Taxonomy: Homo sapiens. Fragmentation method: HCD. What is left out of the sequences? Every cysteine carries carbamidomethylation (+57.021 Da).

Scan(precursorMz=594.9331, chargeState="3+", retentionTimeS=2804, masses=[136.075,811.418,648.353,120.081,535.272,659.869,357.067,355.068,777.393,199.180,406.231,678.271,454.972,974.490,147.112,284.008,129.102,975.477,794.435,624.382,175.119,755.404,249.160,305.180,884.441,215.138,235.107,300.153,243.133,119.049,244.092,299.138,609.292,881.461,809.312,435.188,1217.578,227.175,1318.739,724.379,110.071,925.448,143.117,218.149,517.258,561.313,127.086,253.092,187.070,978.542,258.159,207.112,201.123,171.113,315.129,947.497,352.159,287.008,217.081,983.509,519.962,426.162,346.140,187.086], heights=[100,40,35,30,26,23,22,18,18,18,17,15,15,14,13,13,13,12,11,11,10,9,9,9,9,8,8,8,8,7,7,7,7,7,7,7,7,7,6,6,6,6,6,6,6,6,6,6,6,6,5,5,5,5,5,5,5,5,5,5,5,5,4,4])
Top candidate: FSEAQDMYYLETSAK
Probability: 0.99
Mods: none
Elemental formula: C79H115N17O28S
Monoisotopic mass: 1781.7818 Da
Intensity explained: 53%
Species: Homo sapiens
Assigned peaks:
m/z 147.11: y1
m/z 218.15: y2
m/z 305.18: y3
m/z 406.23: y4
m/z 535.27: y5
m/z 648.35: y6
m/z 811.42: y7
m/z 974.49: y8
m/z 235.11: b2
m/z 435.19: b4
m/z 678.27: b6
m/z 809.31: b7
m/z 129.10: y1-H2O
m/z 201.12: y2-NH3
m/z 517.26: y5-H2O
m/z 346.14: b3-H2O
m/z 207.11: a2
m/z 215.14: internal LE-CO
m/z 217.08: internal SE
m/z 243.13: internal LE
m/z 244.09: internal QD
m/z 315.13: internal AQD
m/z 120.08: imm(F)
m/z 136.08: imm(Y)